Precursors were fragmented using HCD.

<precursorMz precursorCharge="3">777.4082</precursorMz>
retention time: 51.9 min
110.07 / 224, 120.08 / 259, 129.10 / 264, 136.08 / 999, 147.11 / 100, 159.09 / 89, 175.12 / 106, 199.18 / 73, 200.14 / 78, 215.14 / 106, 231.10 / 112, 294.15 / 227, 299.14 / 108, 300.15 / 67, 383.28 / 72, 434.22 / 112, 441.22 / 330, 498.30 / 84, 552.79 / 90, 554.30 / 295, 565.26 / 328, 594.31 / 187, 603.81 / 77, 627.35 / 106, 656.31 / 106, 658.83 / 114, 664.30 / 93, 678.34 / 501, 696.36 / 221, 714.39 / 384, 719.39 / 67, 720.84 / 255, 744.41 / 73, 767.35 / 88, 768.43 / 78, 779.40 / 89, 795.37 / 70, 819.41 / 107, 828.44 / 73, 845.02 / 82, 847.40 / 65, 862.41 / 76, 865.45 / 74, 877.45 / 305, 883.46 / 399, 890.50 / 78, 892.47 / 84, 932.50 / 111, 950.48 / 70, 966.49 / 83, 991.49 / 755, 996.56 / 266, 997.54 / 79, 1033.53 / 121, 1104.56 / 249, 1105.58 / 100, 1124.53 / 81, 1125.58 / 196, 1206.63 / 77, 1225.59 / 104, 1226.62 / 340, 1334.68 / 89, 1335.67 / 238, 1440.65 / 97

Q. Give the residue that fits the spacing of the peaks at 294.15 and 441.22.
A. It works out to 147.07, which fits phenylalanine (F) (residue mass 147.07).

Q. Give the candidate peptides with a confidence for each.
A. RIIDESYNLTELDTILFM[+15.9949]K
Confidence in the match: high

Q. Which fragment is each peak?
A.
* 120.08 = imm(F)
* 129.10 = y1-H2O
* 136.08 = imm(Y)
* 147.11 = y1
* 215.14 = int(LT)
* 231.10 = int(TE)
* 294.15 = y2
* 383.28 = b3
* 441.22 = y3
* 498.30 = b4
* 552.79 = b9²⁺
* 554.30 = y4
* 594.31 = b10-H2O²⁺
* 627.35 = b5
* 658.83 = b11-H2O²⁺
* 696.36 = b6-H2O
* 714.39 = b6
* 768.43 = y6
* 865.45 = y7-H2O
* 877.45 = b7
* 883.46 = y7
* 991.49 = b8
* 996.56 = y8
* 1104.56 = b9
* 1125.58 = y9
* 1226.62 = y10
* 1334.68 = b11

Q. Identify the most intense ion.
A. m/z 136.08, ion imm(Y), the immonium ion of tyrosine.

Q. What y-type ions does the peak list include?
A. y1, y2, y3, y4, y6, y7, y8, y9 and y10.